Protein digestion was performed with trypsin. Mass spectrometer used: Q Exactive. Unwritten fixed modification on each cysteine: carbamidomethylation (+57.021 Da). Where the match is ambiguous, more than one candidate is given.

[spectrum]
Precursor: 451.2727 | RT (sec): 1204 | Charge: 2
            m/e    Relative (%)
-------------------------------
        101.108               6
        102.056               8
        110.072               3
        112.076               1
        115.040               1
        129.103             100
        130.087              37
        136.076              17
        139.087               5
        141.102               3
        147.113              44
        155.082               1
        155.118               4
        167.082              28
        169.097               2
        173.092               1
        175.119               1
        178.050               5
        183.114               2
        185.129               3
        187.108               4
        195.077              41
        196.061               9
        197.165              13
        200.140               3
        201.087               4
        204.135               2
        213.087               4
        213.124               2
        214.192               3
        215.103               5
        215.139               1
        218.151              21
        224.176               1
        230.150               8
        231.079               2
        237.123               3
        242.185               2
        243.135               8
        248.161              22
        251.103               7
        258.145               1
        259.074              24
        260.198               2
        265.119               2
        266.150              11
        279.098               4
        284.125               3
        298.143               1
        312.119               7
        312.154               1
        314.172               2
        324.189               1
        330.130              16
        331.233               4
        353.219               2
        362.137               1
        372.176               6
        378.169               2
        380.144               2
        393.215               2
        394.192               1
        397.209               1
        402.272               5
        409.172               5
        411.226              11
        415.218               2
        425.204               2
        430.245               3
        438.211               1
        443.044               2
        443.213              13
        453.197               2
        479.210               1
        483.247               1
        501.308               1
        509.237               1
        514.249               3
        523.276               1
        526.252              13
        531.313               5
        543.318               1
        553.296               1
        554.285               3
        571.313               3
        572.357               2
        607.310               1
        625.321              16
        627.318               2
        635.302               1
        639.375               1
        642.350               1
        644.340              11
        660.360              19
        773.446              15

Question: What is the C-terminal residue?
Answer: Lysine (K)

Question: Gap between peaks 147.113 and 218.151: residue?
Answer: Gap 71.038: alanine (A), residue mass 71.037.

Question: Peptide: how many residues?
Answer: Residues: 8.

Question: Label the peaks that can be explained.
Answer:
147.113: y(1)
218.151: y(2)
331.233: y(3)
402.272: y(4)
531.313: y(5)
660.360: y(6)
773.446: y(7)
242.185: b(2)
571.313: b(5)
129.103: y(1)-H2O
130.087: y(1)-NH3
200.140: y(2)-H2O
642.350: y(6)-H2O
224.176: b(2)-H2O
353.219: b(3)-H2O
483.247: b(4)-NH3
553.296: b(5)-H2O
554.285: b(5)-NH3
101.108: a(1)
214.192: a(2)
543.318: a(5)
312.119: internal EEA-H2O
314.172: internal EAL
330.130: internal EEA
372.176: internal IEE
443.213: internal IEEA
102.056: imm. E

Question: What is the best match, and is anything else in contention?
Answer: KIEEALAK
Probability: 0.99

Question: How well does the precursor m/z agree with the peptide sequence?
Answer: Error +3.1 ppm vs. calculated m/z 451.2713.

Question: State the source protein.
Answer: Alpha amylase, catalytic domain protein (TPHV1_20117, A0A0B7GXD0, Treponema phagedenis), residues 1165 to 1172 (not unique: other genes encoding it, 1).

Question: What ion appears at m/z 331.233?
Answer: The annotation at m/z 331.233 is y(3), which stands for the last 3 residues (LAK), charge 1+.

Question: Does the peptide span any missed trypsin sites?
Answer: The enzyme failed to cut after K1, giving a count of 1.